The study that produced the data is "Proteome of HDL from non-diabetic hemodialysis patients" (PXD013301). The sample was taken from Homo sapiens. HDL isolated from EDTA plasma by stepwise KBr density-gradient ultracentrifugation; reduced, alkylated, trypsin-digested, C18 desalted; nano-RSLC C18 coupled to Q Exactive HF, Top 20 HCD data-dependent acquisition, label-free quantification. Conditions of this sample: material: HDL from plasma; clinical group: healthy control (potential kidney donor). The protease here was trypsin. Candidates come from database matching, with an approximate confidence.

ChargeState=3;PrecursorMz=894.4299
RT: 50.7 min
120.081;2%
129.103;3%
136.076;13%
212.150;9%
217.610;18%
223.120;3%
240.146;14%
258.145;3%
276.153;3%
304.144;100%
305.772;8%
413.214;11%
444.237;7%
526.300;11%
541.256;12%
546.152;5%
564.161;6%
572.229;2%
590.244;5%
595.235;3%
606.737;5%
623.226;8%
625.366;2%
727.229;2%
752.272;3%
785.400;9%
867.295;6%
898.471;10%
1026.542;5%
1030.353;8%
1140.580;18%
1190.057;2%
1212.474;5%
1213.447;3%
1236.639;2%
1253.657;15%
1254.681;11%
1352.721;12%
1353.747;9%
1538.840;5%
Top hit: RM[+15.9949]PC[+47.9847]AEDYLSVVLNQLC[+57.0215]VLHEK
Certainty: good
Close rivals: none
Elemental formula: C113H185N31O38S3
Backbone bonds with an ion: 16 of 21
Source protein: Albumin (ALB, P02768)
Residues: 469-490
Taxon: Homo sapiens
Neutral mass: 2680.268 Da
Assigned peaks:
276.153  y2
413.214  y3
526.300  y4
625.366  y5
785.400  y6
898.471  y7
1026.542  y8
1140.580  y9
1253.657  y10
1352.721  y11
1538.840  y13
304.144  b2
623.226  b5
752.272  b6
867.295  b7
1030.353  b8
572.229  b9²⁺
129.103  y1-H2O
258.145  y2-H2O
1236.639  y10-NH3
240.146  b2-CH4SO
1212.474  b10-H2O
1213.447  b10-NH3
606.737  b10-H2O²⁺
595.235  a5
564.161  int(PC[+47.9847]AED)
136.076  Y immonium